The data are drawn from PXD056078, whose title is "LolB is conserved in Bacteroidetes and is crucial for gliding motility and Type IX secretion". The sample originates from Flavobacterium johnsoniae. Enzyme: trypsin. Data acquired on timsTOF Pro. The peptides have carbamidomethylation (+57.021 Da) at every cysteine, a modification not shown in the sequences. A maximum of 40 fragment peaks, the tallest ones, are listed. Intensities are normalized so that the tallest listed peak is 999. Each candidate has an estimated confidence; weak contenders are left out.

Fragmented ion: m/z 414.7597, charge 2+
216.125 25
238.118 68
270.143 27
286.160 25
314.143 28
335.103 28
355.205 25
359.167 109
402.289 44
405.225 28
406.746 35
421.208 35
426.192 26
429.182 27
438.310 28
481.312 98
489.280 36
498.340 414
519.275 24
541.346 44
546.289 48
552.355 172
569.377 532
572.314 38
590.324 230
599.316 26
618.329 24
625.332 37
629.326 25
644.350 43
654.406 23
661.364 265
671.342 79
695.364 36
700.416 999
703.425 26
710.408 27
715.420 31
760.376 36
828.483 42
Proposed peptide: KMAPILR
Reliability: 95%
PTMs: none
Elemental formula: C37H69N11O8S
Theoretical neutral mass: 827.5051 Da
Error: -0.3 ppm
Intensity explained: 57%
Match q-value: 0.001
Taxon: Flavobacterium johnsoniae
Precursor neutral mass: 827.505 Da
Order taken from the database: P4-L6
Labelled peaks:
mz,ion
481.312,y4-NH3
498.340,y4
552.355,y5-NH3
569.377,y5
654.406,b6
700.416,y6